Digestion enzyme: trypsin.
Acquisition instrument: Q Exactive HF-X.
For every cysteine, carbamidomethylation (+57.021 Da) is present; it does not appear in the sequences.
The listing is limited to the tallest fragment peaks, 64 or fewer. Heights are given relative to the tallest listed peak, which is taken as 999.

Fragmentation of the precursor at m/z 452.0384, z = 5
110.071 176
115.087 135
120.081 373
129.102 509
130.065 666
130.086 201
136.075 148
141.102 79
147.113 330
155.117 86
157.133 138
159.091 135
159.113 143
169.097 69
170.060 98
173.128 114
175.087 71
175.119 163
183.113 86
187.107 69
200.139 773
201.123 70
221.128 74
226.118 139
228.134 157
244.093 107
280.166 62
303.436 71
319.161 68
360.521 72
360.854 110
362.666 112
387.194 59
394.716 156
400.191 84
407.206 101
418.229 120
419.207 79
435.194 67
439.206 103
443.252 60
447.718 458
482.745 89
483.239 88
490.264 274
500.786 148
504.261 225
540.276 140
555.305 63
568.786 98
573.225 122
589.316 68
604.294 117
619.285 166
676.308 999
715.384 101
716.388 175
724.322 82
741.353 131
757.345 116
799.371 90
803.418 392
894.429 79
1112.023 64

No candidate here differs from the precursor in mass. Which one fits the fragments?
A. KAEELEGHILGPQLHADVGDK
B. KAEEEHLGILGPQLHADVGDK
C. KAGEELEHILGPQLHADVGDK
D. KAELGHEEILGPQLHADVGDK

B fits best. Number of matched b and y ions: 13 for A, 16 for B, 13 for C and 13 for D.

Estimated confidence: 0.99
Assigned peaks: imm. H = 110.07, y1-H2O = 129.10, y1-NH3 = 130.09, y1 = 147.11, b2-NH3 = 183.11, b2 = 200.14, y3 = 319.16, y10+++ = 360.52, b6++ = 362.67, y4 = 418.23, b7++ = 419.21, b8-NH3++ = 439.21, b8++ = 447.72, y9-H2O++ = 482.75, y9-NH3++ = 483.24, b9++ = 504.26, y10++ = 540.28, y11++ = 568.79, b11++ = 589.32, y6 = 604.29, b6 = 724.32, y7 = 741.35, b8 = 894.43